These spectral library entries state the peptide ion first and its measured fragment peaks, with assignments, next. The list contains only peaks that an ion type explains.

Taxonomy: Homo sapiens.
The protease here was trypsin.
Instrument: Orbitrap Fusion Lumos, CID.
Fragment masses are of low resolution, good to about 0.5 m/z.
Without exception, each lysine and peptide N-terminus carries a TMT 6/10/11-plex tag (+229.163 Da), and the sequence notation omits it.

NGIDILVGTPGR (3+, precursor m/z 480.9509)
329.15 4 [y3+]
428.39 100 [b6++]
430.11 7 [y4+]
475.00 36 [precursor-H2O+++]
487.10 14 [y5+]
506.45 18 [b8++]
557.01 10 [b9++]
568.15 15 [y6-H2O+]
586.15 10 [y6+]
629.21 4 [b4+]
630.19 1 [b4+ M+1]
742.23 14 [b5+]
855.28 13 [b6+]
Estimated probability: 0.99

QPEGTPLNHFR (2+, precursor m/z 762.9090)
330.21 16 [a1+]
358.06 53 [b1+]
358.95 4 [b1+ M+1]
459.22 3 [y3+]
584.12 18 [b3+]
585.04 3 [b3+ M+1]
641.30 2 [b4+]
724.30 8 [b5-H2O+]
742.35 22 [b5+]
743.54 4 [b5+ M+1]
783.27 13 [y6+]
784.23 2 [y6+ M+1]
866.36 2 [y7-H2O+]
941.41 18 [y8+]
1066.43 7 [b8+]
1149.35 4 [y10-H2O+]
1167.38 100 [y10+]
1168.47 46 [y10+ M+1]
1203.40 3 [b9+]
1350.56 7 [b10+]
1351.61 3 [b10+ M+1]
Estimated probability: 0.99

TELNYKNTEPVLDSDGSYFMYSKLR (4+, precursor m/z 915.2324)
661.62 13 [b7++]
741.24 91 [y10++]
776.77 100 [b9++]
841.63 15 [y12++]
850.33 3 [b5+]
874.52 11 [b11++]
878.52 4 [y5-NH3+]
895.50 9 [y5+]
896.56 3 [y5+ M+1]
899.67 11 [y13++]
955.97 4 [y14++]
988.97 40 [b13++]
1026.46 5 [y6+]
1054.14 42 [y16++]
1089.59 28 [b15++]
Estimated probability: 0.99